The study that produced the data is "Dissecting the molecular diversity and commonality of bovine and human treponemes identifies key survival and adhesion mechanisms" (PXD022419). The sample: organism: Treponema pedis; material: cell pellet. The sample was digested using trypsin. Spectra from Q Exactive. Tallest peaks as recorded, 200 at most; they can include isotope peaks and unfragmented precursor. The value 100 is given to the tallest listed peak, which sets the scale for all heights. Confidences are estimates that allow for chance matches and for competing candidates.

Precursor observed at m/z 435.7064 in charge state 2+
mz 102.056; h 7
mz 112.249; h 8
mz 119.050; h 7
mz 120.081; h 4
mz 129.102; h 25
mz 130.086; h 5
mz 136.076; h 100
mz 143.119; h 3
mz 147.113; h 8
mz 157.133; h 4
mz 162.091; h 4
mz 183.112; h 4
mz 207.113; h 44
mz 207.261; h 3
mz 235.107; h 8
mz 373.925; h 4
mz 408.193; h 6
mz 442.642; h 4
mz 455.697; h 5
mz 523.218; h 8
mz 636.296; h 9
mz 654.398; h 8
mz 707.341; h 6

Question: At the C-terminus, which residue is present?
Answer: Lysine (K)

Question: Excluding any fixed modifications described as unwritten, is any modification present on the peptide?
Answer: Yes - carbamidomethylation on C5.

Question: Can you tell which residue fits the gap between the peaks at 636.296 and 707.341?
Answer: The residue matching the gap of 71.045 is alanine (A), residue mass 71.037.

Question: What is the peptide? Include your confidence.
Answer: YAIDC(+57.02)TK
P(correct): 99%
Next best: n/a

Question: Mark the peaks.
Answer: y1 (147.113), y3 (408.193), y4 (523.218), y5 (636.296), y6 (707.341), b2 (235.107), y1-H2O (129.102), y1-NH3 (130.086), a2 (207.113), imm(Y) (136.076)